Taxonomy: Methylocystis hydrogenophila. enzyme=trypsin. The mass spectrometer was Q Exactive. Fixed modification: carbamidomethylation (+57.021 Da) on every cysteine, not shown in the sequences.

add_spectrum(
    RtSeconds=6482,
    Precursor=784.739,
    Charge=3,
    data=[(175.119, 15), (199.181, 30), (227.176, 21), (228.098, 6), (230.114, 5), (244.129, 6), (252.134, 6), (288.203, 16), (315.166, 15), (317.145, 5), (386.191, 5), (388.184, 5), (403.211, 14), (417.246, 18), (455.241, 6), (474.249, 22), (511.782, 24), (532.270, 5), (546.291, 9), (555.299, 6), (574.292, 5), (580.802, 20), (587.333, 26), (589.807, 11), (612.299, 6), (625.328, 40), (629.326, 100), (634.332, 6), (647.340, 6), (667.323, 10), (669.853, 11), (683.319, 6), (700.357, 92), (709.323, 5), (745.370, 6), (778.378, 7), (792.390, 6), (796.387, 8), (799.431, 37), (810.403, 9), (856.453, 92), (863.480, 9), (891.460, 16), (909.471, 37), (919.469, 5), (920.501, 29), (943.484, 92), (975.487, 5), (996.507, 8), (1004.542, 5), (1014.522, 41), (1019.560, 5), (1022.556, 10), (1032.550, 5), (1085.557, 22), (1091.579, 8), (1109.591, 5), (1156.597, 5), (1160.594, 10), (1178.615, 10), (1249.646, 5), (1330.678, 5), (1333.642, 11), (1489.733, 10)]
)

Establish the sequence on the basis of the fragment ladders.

Precursor m/z 784.739, charge 3+, neutral mass 2351.195 Da.

The y-ion series, read from the C-terminus, with a start of 19.018 (water plus a proton):
y1 175.119: +156.101 = R
y2 288.203: +113.084 = L/I
y3 417.246: +129.043 = E
y4 532.270: +115.024 = D
y5 629.326: +97.056 = P
y6 700.357: +71.031 = A
y7 799.431: +99.074 = V
y8 856.453: +57.022 = G
y9 943.484: +87.031 = S
y10 1014.522: +71.038 = A
y11 1085.557: +71.035 = A
y12 1156.597: +71.040 = A
Going from the last y ion to the whole peptide (MH+): 1195.61 = an unassigned stretch

With a proton (1.007) as the starting point, the b ladder from the N-terminus reads:
b2 227.176: +226.169 = maybe L/I + L/I
b 647.340: +420.164 = an unassigned stretch
b 810.403: +163.063 = Y
b 909.471: +99.068 = V
b 1022.556: +113.085 = L/I
b 1109.591: +87.035 = S

The complement of y 1156.597 lies 87.02 from b 1109.591: S

So far the sequence reads [gap 226.169][gap 420.164]YVLSSAAASGVAPDELR, with masses in place of the unread parts. Leu and Ile weigh the same, so both are written L.

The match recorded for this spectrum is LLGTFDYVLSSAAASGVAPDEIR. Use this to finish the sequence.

LL accounts for the 226.169 gap (calc. 226.168).
GTFD accounts for the 420.164 gap (calc. 420.164).
Calculated mass 2351.201 Da; observed 2351.195 Da.

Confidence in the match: high, 99%
Labelled peaks: y_5 (629.326), y_9 (943.484), y_8 (856.453), y_6 (700.357), y_10 (1014.522), b_8 (909.471), y_7 (799.431), a_2 (199.181), y_11 (1085.557), b_2 (227.176), y_3 (417.246), y_2 (288.203), b_8-H2O (891.460), y_5++ (315.166), y_1 (175.119), b_9 (1022.556), b_11-H2O (1178.615), b_7 (810.403), y_10-H2O (996.507), b_10-H2O (1091.579), b_7-H2O (792.390), y_5-NH3 (612.299), int. SGV (244.129), b_6 (647.340), y_4 (532.270), b_9-H2O (1004.542), y_12 (1156.597), b_12-H2O (1249.646), int. SSAA (317.145), y_19-H2O++ (975.487), int. SAA (230.114), b_10 (1109.591)